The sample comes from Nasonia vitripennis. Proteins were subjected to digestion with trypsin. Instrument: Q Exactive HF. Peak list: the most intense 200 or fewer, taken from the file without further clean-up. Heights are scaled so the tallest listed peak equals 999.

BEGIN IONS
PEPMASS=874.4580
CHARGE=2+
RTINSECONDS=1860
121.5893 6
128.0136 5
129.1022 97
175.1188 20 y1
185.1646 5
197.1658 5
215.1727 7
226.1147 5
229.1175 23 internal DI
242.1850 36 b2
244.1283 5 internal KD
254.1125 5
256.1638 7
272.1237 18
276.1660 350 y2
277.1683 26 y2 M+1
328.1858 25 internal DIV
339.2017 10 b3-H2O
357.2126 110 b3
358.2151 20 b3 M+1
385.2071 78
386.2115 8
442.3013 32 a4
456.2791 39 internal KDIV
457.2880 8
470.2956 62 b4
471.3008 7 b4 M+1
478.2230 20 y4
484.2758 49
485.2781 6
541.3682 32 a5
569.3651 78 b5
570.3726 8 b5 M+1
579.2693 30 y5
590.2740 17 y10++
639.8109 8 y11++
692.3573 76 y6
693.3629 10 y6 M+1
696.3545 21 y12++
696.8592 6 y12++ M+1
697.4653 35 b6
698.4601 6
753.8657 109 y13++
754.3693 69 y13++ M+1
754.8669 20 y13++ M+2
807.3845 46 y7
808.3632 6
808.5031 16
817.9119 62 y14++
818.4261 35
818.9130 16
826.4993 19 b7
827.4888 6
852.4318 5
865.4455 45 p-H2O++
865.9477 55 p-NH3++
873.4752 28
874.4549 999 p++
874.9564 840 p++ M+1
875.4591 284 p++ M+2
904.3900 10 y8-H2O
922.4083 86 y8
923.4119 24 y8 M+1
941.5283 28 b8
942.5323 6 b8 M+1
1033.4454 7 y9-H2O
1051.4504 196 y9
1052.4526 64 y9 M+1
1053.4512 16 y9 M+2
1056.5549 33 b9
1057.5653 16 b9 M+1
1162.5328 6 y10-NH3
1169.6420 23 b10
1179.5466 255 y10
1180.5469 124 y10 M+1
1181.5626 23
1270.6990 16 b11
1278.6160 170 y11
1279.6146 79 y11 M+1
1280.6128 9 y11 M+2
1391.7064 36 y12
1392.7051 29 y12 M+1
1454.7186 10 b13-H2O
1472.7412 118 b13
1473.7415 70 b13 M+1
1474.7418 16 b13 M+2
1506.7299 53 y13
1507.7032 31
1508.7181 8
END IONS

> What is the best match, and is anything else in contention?
IKDIVKEDDITSDTR (0.99)